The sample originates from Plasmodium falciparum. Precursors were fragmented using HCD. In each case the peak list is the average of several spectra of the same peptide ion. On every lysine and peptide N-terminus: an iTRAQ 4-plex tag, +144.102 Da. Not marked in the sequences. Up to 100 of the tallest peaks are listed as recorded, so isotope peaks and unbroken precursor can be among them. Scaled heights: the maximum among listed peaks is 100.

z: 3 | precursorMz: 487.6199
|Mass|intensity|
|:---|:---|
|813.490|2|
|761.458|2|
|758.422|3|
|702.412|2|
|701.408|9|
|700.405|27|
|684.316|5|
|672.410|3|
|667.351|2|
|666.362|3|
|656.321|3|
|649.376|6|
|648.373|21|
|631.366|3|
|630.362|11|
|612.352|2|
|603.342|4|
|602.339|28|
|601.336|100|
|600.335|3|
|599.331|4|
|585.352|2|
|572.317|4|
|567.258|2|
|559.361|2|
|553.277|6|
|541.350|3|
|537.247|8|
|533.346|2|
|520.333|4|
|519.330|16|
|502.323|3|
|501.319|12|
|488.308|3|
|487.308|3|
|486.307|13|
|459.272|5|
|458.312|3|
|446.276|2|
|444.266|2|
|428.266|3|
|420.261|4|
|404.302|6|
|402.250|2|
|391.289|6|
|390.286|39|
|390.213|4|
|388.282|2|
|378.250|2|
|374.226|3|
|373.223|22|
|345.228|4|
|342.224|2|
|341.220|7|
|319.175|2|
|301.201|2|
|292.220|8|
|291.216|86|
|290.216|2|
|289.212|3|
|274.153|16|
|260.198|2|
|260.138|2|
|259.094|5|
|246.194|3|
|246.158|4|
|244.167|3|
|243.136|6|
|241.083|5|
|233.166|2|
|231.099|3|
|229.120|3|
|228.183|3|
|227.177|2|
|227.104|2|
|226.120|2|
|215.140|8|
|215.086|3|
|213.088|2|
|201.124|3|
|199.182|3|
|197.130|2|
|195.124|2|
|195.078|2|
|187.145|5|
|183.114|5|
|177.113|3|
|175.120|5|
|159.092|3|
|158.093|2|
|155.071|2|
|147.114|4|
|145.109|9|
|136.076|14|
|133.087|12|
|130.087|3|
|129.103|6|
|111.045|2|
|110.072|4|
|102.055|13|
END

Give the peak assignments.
[(601.34, "b4+"), (291.22, "y1+"), (390.29, "y2+"), (602.34, "b4+ isotope"), (700.41, "b5+"), (373.22, "b2+"), (648.37, "y4+"), (274.15, "b1+"), (519.33, "y3+"), (102.06, "E immonium"), (501.32, "y3-H2O+"), (630.36, "y4-H2O+"), (145.11, "intact tag"), (701.41, "b5+ isotope"), (292.22, "y1+ isotope"), (215.14, "int(IE-CO)"), (391.29, "y2+ isotope"), (649.38, "y4+ isotope"), (243.14, "int(IE)"), (241.08, "int(EE-H2O)"), (259.09, "int(EE)"), (603.34, "b4+ 2nd isotope"), (246.16, "a1+"), (345.23, "a2+"), (520.33, "y3+ isotope"), (231.10, "int(EE-CO)"), (672.41, "a5+"), (458.31, "a3+"), (229.12, "int(ID)"), (201.12, "int(ID-CO)"), (631.37, "y4-H2O+ isotope"), (374.23, "b2+ isotope"), (502.32, "y3-H2O+ isotope"), (813.49, "b6+"), (585.35, "y9-H2O++"), (761.46, "y5+"), (702.41, "b5+ 2nd isotope")]

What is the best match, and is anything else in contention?
EVIDVIEEVK (prob. 99%)

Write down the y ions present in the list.
y1, y2, y3, y4 and y5.

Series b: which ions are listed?
b1, b2, b4, b5 and b6.